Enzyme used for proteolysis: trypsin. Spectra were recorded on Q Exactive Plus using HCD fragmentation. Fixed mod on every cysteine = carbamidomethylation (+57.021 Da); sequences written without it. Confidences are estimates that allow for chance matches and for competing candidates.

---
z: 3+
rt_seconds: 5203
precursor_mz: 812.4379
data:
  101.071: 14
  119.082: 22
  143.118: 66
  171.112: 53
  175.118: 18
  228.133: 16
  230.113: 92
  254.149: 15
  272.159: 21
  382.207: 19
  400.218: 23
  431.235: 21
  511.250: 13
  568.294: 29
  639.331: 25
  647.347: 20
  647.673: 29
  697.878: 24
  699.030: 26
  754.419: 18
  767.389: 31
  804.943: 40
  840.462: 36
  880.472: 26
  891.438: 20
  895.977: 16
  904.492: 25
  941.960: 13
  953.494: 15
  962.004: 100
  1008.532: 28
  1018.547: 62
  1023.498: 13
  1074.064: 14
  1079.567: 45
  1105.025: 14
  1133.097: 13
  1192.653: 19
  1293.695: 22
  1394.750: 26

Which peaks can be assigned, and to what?
101.071 = Imm-Q; 143.118 = a2+; 171.112 = b2+; 175.118 = y1+; 230.113 = internal-TQ; 254.149 = b3-H2O+; 272.159 = b3+; 382.207 = b4-H2O+; 400.218 = b4+; 431.235 = y3+; 568.294 = y4+; 639.331 = y5+; 697.878 = y12++; 754.419 = y13++; 767.389 = y6+; 804.943 = y14++; 840.462 = y15++; 880.472 = y7+; 895.977 = y16-NH3++; 904.492 = y16++; 953.494 = y17-NH3++; 962.004 = y17++; 1008.532 = y8+; 1018.547 = y18++; 1074.064 = y19-NH3++; 1079.567 = y9+; 1133.097 = y20++; 1192.653 = y10+; 1293.695 = y11+; 1394.750 = y12+

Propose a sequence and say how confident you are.
#1 GITQIDQATLTTLAQLQAHQQR, confident, 99%